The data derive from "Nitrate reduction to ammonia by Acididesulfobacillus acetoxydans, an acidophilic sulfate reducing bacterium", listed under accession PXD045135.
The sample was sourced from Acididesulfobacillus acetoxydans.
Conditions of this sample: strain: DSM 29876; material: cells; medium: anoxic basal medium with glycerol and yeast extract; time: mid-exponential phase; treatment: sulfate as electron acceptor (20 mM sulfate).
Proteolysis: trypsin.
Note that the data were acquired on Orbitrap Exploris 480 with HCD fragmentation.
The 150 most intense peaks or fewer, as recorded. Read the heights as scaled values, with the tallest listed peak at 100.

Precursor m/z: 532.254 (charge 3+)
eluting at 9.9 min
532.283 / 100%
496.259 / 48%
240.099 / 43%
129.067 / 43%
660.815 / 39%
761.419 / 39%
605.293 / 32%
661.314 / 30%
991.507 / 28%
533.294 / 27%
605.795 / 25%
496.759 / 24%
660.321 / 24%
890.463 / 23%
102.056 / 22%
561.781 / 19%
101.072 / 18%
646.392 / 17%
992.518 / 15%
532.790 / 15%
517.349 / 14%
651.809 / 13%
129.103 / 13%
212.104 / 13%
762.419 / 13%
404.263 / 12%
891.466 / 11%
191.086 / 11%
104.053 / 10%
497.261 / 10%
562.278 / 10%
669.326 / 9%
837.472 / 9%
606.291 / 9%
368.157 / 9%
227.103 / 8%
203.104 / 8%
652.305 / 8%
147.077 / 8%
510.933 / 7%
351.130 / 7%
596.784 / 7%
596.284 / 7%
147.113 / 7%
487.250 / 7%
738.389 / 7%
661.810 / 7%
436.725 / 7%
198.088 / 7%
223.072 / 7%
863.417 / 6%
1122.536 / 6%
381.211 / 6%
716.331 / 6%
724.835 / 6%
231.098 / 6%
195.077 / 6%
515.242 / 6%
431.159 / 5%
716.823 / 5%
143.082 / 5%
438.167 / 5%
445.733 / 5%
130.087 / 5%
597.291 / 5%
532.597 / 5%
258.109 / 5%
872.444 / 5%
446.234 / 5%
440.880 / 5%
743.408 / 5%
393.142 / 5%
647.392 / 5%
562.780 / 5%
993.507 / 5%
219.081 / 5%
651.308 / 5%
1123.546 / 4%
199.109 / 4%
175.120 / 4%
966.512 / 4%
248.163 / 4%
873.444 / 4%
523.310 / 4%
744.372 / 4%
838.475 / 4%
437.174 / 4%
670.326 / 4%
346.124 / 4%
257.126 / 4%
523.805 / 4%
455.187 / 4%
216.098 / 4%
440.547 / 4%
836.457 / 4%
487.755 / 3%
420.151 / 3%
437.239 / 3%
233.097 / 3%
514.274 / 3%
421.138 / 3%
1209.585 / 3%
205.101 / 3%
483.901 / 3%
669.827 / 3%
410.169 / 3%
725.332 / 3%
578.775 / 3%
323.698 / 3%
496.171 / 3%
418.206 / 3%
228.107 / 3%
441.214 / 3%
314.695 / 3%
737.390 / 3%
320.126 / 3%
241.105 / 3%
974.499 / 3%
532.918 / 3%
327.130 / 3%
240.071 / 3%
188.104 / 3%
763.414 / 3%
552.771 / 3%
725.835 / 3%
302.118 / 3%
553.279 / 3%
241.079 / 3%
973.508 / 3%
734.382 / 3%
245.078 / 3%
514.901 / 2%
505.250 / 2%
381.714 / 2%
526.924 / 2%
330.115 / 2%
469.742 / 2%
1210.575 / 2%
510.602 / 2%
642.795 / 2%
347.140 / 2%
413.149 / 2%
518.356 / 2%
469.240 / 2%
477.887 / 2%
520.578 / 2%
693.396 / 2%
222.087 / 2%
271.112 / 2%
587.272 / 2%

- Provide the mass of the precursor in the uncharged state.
  The expression (m/z − 1.00728) × 3 evaluates to 1593.740 Da.

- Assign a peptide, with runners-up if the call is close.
  EQQSMTEDEIRTK
Match confidence: 0.99
Alternative assignments: none close

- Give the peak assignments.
  496.259 [y8++], 240.099 [b2-H2O+], 660.815 [y11-NH3++], 761.419 [y6+], 605.293 [y10++], 661.314 [y11-NH3++ isotope], 991.507 [y8+], 605.795 [y10++ isotope], 496.759 [y8++ isotope], 660.321 [y11-H2O++], 890.463 [y7+], 102.056 [a1+], 561.781 [y9++], 101.072 [imm(Q)], 646.392 [y5+], 992.518 [y8+ isotope], 517.349 [y4+], 129.103 [y1-H2O+], 762.419 [y6+ isotope], 404.263 [y3+], 891.466 [y7+ isotope], 191.086 [internal SM-CO], 104.053 [imm(M)], 497.261 [y8++ 2nd isotope], 562.278 [y9++ isotope], 669.326 [y11++], 368.157 [b3-H2O+], 203.104 [internal TE-CO], 596.784 [y10-NH3++], 596.284 [y10-H2O++], 147.113 [y1+], 487.250 [y8-H2O++], 661.810 [y11-NH3++ 2nd isotope], 436.725 [y7-H2O++], 198.088 [internal QS-H2O], 1122.536 [y9+], 381.211 [y6++], 724.835 [y12-NH3++], 231.098 [internal TE], 445.733 [y7++], 130.087 [y1-NH3+], 597.291 [y10-NH3++ isotope], 258.109 [b2+], 872.444 [y7-H2O+], 446.234 [y7++ isotope], 743.408 [y6-H2O+], 647.392 [y5+ isotope], 562.780 [y9++ 2nd isotope], 219.081 [internal SM], 1123.546 [y9+ isotope], 248.163 [y2+], 873.444 [y7-H2O+ isotope], 670.326 [y11++ 2nd isotope], 346.124 [internal TED], 257.126 [internal QQ], 455.187 [b4-H2O+], 216.098 [internal QS], 487.755 [y8-H2O++ isotope], 233.097 [internal MT], 1209.585 [y10+], 205.101 [internal MT-CO], 669.827 [y11++ isotope], 725.332 [y12-NH3++ isotope], 323.698 [y5++], 314.695 [y5-H2O++], 320.126 [internal SMT], 241.105 [b2-H2O+ isotope], 974.499 [y8-NH3+], 188.104 [internal QS-CO], 552.771 [y9-H2O++], 725.835 [y12-NH3++ 2nd isotope], 302.118 [internal SMT-H2O], 241.079 [b2-NH3+], 973.508 [y8-H2O+], 245.078 [internal ED], 381.714 [y6++ isotope], 347.140 [internal QSM], 518.356 [y4+ isotope]